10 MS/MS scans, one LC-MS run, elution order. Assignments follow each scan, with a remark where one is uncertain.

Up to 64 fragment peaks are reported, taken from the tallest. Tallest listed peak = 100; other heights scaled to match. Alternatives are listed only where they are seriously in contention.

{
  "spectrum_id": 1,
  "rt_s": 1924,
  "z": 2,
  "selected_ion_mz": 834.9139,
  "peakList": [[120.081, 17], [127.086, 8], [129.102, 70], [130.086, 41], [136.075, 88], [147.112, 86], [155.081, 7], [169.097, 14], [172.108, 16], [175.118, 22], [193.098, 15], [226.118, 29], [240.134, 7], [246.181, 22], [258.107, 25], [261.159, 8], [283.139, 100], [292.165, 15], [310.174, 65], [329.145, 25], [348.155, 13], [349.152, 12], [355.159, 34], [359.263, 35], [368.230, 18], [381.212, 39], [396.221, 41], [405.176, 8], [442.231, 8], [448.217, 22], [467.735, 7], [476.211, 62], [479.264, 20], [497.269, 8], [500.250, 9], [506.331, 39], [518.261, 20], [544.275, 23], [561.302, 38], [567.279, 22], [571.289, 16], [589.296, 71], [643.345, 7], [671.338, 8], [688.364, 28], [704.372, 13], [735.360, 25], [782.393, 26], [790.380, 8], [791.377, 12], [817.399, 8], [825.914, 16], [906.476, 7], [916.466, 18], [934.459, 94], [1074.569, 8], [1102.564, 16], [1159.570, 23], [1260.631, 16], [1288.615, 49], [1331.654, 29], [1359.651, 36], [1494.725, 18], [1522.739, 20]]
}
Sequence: RLFTE[Carbamidomethyl]ETPAGEAYK (0.55)
Fragment matches:
immonium F 120.081
y1-18 129.102
y1-17 130.086
immonium Y 136.075
y1 147.112
internal-PA 169.097
internal-PAG 226.118
internal-AGE 258.107
internal-LF 261.159
y2-18 292.165
y2 310.174
internal-AGEA 329.145
internal-PAGE 355.159
y3 381.212
b7^2+ 467.735
y5 567.279
b10-18^2+ 571.289
b5 704.372
y7 735.360
precursor-18^2+ 825.914
b7 934.459
b9 1102.564
b10 1159.570
b11 1288.615
a12 1331.654
b12 1359.651
y13-18 1494.725

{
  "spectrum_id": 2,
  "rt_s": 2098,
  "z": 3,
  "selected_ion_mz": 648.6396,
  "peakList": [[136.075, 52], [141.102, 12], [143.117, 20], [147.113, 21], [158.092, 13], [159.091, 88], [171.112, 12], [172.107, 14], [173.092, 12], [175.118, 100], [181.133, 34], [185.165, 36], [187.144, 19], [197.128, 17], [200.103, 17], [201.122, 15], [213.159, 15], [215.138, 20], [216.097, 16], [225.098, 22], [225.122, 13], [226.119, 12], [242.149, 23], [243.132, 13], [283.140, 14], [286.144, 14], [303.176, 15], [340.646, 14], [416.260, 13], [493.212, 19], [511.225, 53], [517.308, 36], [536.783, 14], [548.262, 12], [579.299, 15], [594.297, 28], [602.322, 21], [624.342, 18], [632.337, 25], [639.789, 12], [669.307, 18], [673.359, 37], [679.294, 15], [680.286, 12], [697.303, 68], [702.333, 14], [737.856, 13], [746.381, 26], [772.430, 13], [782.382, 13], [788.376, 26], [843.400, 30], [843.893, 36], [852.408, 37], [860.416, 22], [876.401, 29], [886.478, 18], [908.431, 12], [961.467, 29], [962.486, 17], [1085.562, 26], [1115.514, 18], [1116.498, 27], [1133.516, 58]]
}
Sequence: HSATNWLGDTNNDTLQR with an M+1 precursor (0.99)
PTMs: none
Molecular formula: C80H123N27O30
Share of listed intensity explained: 55%
Bonds covered: 12 of 16
Source protein: Probable threonine--tRNA ligase, cytoplasmic (PHATR_18524, B5Y4R6)
Organism: Phaeodactylum tricornutum
Fragment matches:
internal-LG-28 143.117
y1-17 158.092
immonium W 159.091
internal-LG 171.112
internal-AT 173.092
y1 175.118
internal-TL-28 187.144
internal-TL-18 197.128
internal-TL 215.138
internal-TN 216.097
b2 225.098
internal-LQ 242.149
y2 303.176
b6-17^2+ 340.646
y3 416.260
b5-18 493.212
b5 511.225
y4 517.308
y5 632.337
a6 669.307
b6-18 679.294
b6 697.303
y6 746.381
y7-17 843.400
y7 860.416
y8 961.467
y10-18 1115.514
y10-17 1116.498
y10 1133.516

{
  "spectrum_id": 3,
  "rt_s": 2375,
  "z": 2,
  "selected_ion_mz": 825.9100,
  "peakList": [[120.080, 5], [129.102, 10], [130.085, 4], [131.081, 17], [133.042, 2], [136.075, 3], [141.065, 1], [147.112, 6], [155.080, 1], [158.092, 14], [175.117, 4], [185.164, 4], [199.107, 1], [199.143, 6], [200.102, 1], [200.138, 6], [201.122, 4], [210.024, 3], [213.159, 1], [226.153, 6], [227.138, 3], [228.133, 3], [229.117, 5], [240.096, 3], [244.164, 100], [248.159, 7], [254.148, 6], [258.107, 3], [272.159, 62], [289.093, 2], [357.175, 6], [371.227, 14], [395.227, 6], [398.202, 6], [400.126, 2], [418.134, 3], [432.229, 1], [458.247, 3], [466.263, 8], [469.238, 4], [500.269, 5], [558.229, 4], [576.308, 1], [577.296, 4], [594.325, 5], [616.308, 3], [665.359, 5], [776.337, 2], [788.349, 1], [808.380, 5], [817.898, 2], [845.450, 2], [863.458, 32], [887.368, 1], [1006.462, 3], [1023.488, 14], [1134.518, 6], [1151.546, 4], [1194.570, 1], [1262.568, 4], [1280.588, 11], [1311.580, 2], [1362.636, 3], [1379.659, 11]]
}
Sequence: [Carbamidomethyl]-TLVEQC[Carbamidomethyl]PTAQAFTK (0.70)
Fragment matches:
immonium F 120.080
y1-18 129.102
y1-17 130.085
a1 131.081
immonium C(cam) 133.042
y1 147.112
internal-LV-28 185.164
internal-PT 199.107
internal-AQ 200.102
internal-VE-28 201.122
internal-LV 213.159
internal-VE 229.117
internal-EQ-18 240.096
a2 244.164
y2 248.159
b2-18 254.148
internal-EQ 258.107
b2 272.159
internal-QC[Carbamidomethyl] 289.093
internal-VEQ 357.175
b3 371.227
y3 395.227
internal-PTAQ 398.202
internal-EQC[Carbamidomethyl]-18 400.126
internal-EQC[Carbamidomethyl] 418.134
y8^2+ 432.229
y4 466.263
internal-PTAQA 469.238
b4 500.269
y5-18 576.308
y5-17 577.296
y5 594.325
internal-PTAQAF 616.308
y6 665.359
b6 788.349
y8-18 845.450
y8 863.458
y9-17 1006.462
y9 1023.488
y10-17 1134.518
y10 1151.546
y11-18 1262.568
y11 1280.588
y12-17 1362.636
y12 1379.659

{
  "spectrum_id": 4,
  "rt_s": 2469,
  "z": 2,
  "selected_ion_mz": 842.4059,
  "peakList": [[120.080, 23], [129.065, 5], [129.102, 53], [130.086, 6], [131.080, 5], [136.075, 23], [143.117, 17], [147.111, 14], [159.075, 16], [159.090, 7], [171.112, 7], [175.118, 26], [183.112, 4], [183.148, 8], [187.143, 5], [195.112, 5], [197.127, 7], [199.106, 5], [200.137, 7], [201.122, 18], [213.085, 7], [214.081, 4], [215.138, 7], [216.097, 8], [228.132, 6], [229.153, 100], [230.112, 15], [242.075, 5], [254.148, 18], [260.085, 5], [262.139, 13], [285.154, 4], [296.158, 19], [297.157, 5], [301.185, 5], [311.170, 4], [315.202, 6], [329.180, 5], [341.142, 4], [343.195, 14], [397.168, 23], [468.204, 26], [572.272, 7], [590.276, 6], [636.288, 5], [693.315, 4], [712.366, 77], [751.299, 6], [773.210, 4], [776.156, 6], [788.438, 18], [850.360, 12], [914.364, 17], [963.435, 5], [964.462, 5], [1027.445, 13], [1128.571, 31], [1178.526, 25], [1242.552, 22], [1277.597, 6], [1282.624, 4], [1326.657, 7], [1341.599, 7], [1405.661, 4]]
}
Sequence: LTGAVSQLYD[Carbamidomethyl]EM[Oxidation]AGR (0.40) or LTGAVSQLYDE[Carbamidomethyl]M[Oxidation]AGR (0.35)
Localization is not certain.
Fragment matches (best match):
immonium Y 136.075
y1 175.118
a2 187.143
b2-18 197.127
b2 215.138
b3-18 254.148
a4 315.202
b4 343.195
y6 751.299
y7-64 850.360
y7 914.364
y8 1027.445
y11-64 1277.597
y11 1341.599
y13-64 1405.661

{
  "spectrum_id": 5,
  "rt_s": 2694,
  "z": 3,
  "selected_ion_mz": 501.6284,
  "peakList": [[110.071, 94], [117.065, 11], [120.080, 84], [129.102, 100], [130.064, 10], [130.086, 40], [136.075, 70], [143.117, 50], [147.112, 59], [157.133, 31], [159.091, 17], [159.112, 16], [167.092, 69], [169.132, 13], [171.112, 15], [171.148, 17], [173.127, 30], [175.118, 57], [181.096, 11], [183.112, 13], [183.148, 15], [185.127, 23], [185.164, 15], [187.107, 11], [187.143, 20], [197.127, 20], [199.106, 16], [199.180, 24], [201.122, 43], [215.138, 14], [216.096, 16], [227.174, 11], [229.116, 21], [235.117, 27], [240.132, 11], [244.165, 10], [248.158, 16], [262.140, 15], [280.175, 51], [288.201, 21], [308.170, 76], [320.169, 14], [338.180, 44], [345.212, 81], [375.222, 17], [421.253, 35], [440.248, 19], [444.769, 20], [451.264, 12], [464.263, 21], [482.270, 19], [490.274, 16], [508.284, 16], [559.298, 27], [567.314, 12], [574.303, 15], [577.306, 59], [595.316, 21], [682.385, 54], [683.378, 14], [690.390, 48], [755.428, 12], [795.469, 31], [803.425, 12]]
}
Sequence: [Carbamidomethyl]-HLISSLLTVHPTK (0.50) or H[Carbamidomethyl]LISSLLTVHPTK (0.20)
Localization is not certain.
Fragment matches (best match):
immonium H 110.071
y1-18 129.102
y1-17 130.086
y1 147.112
a1 167.092
internal-PT-28 171.112
internal-IS-28 173.127
internal-PT-18 181.096
internal-IS-18 183.112
internal-LT-28 187.143
internal-LT-18 197.127
internal-PT 199.106
internal-LI-28 199.180
internal-IS 201.122
internal-LT 215.138
internal-LI 227.174
internal-HP 235.117
y2 248.158
a2 280.175
b2 308.170
internal-TVH-18 320.169
internal-TVH 338.180
y3 345.212
b3 421.253
internal-LTVH 451.264
y4-18 464.263
y4 482.270
b4-18 490.274
b4 508.284
b5-18 577.306
b5 595.316
y6 682.385
b6-18 690.390
y7 795.469

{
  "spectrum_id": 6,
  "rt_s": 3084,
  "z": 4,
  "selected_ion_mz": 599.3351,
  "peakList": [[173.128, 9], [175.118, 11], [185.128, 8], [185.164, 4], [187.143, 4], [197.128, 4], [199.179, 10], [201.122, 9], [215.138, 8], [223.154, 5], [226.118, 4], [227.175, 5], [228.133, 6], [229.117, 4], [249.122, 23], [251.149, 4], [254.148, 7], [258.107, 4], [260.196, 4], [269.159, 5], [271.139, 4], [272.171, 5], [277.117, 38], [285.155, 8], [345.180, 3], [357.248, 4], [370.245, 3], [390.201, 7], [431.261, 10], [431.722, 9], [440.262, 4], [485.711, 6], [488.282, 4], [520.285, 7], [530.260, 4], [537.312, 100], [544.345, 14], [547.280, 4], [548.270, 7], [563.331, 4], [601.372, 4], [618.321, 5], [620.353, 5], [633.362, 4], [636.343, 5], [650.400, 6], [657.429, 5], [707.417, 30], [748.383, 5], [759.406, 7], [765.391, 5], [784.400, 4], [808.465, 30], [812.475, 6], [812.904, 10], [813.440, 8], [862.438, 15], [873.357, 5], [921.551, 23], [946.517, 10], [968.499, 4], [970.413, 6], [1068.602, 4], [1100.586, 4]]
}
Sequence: [Carbamidomethyl]-VQVHVPTLHPNTDELIIGNIK (0.20) or VQVH[Carbamidomethyl]VPTLHPNTDELIIGNIK (0.10) or VQVHVPTLH[Carbamidomethyl]PNTDELIIGNIK (0.05)
Localization is not certain.
Fragment matches (best match):
y2 260.196
b2 285.155
y4 431.261
y5 544.345
b5 620.353
y6 657.429
b13^2+ 748.383
b14^2+ 812.904
b9 1068.602

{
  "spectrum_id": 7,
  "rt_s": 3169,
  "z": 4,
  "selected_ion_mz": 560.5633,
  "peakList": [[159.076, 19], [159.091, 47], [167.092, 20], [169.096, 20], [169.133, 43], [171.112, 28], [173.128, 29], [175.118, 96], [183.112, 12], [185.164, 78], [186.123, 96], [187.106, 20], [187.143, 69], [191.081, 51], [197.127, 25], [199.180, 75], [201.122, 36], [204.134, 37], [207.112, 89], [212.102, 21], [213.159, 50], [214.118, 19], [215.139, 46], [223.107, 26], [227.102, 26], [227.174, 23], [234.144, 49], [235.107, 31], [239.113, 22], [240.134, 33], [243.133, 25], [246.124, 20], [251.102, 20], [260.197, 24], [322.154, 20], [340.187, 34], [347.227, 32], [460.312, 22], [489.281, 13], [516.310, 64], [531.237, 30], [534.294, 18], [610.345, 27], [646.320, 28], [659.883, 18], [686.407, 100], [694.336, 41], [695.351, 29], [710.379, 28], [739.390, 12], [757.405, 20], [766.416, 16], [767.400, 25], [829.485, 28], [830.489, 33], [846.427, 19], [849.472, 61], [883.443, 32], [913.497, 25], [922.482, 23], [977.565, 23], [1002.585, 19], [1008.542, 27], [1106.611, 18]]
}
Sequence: IIKDAESYVLEKYPEILSK with an M+1 precursor (0.99)
PTMs: none
Molecular formula: C104H168N22O32
Share of listed intensity explained: 27%
Bonds covered: 11 of 18
Source protein: Aminoacyl-transfer RNA synthetases class-II family profile domain-containing protein (PTTT1_LOCUS48171, A0A8J9T5N6)
Organism: Phaeodactylum tricornutum
Fragment matches:
b3-18^2+ 169.133
a2 199.180
b2 227.174
y2 234.144
internal-PEI 340.187
y3 347.227
y4 460.312
y8^2+ 489.281
internal-LEKY 534.294
y10^2+ 610.345
y11^2+ 659.883
y6 686.407
b7-18 739.390
b7 757.405
y7 849.472
y8 977.565
y9 1106.611

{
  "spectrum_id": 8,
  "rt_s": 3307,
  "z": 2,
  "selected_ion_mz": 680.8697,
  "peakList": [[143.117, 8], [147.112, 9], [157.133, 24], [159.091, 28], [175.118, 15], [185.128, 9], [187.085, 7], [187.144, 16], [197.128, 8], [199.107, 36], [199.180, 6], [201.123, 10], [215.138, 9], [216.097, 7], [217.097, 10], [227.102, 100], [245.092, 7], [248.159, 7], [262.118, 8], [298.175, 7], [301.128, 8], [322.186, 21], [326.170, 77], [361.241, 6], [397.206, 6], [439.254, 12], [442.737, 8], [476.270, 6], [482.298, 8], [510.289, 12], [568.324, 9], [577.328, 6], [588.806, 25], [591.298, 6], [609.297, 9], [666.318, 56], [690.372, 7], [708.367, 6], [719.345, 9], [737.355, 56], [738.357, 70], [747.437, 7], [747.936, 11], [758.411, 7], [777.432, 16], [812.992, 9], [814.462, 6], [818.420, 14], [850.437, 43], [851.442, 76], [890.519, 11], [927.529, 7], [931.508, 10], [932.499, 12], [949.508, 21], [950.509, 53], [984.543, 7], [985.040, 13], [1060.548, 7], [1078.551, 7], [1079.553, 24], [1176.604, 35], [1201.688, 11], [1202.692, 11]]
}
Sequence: ALPEVLAGSAEFR with an M+1 precursor (0.99)
PTMs: none
Molecular formula: C61H98N16O19
Share of listed intensity explained: 53%
Bonds covered: 9 of 12
Source protein: J domain-containing protein (PHATRDRAFT_27039, B7FXR6)
Organism: Phaeodactylum tricornutum
Fragment matches:
a2 157.133
y1 175.118
b2 185.128
internal-AGS 216.097
y2 322.186
internal-PEV 326.170
internal-LPEV 439.254
a5 482.298
b5 510.289
y5 609.297
y6 666.318
y7-18 719.345
y7 737.355
y7 iso1 738.357
y8 850.437
y8 iso1 851.442
y9 949.508
y9 iso1 950.509
y10-18 1060.548
y10 1078.551
y10 iso1 1079.553

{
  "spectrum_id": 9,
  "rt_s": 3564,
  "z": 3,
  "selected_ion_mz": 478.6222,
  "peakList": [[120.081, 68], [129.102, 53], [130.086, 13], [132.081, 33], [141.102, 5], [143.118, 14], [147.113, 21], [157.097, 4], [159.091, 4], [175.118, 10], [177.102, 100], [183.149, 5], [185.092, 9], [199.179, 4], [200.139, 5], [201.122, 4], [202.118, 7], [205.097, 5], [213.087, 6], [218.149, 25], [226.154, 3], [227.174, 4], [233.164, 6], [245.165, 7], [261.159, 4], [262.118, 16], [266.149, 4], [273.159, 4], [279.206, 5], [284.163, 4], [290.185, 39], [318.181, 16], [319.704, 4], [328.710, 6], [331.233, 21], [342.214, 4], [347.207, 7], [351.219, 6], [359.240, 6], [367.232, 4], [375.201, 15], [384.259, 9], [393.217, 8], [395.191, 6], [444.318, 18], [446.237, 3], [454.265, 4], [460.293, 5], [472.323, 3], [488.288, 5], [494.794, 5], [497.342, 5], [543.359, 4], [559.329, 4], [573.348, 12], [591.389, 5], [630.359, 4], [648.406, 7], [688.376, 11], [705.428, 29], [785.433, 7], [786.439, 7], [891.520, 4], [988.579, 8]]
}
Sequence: [Carbamidomethyl]-FLKPSVGGFLLAK (0.85)
PTMs: carbamidomethylation on the N-terminus
Molecular formula: C70H112N16O16
Share of listed intensity explained: 68%
Bonds covered: 12 of 12
Source protein: Phosphoglycerate kinase (PGK1, Q9M7P7)
Organism: Phaeodactylum tricornutum
Fragment matches:
immonium F 120.081
y1-18 129.102
y1-17 130.086
y1 147.113
internal-VG 157.097
a1 177.102
internal-PS 185.092
internal-LL-28 199.179
y2-18 200.139
y2-17 201.122
b1 205.097
y2 218.149
internal-KP 226.154
internal-LL 227.174
internal-FL-28 233.164
internal-FL 261.159
internal-GGF 262.118
a2 290.185
b2 318.181
y3 331.233
internal-GGFL 375.201
y4 444.318
y10^2+ 494.794
y5 591.389
b5 630.359
y6 648.406
y7 705.428
y9 891.520
y10 988.579

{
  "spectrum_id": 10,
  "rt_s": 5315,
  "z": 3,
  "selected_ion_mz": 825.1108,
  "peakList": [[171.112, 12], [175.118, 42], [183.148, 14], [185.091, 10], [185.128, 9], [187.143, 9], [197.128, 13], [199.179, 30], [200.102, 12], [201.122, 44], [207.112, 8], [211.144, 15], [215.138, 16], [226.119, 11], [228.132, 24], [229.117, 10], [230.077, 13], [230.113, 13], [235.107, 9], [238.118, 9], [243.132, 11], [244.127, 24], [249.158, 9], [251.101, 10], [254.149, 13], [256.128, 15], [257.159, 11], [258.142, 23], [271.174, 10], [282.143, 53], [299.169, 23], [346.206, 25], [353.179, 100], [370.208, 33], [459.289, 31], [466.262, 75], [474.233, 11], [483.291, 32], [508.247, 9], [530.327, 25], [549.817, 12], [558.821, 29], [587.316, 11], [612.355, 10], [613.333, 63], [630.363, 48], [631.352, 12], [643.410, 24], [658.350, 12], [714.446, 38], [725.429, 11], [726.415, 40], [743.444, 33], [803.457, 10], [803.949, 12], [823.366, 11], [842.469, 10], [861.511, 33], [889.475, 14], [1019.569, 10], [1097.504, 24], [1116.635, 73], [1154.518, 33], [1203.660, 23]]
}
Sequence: unknown

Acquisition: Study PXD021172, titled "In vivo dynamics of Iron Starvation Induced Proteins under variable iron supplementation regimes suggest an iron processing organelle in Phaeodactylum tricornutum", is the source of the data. Organism: Phaeodactylum tricornutum. Sample details: material: cells. Enzymatic digestion was performed using trypsin. Spectrometer: Q Exactive Plus.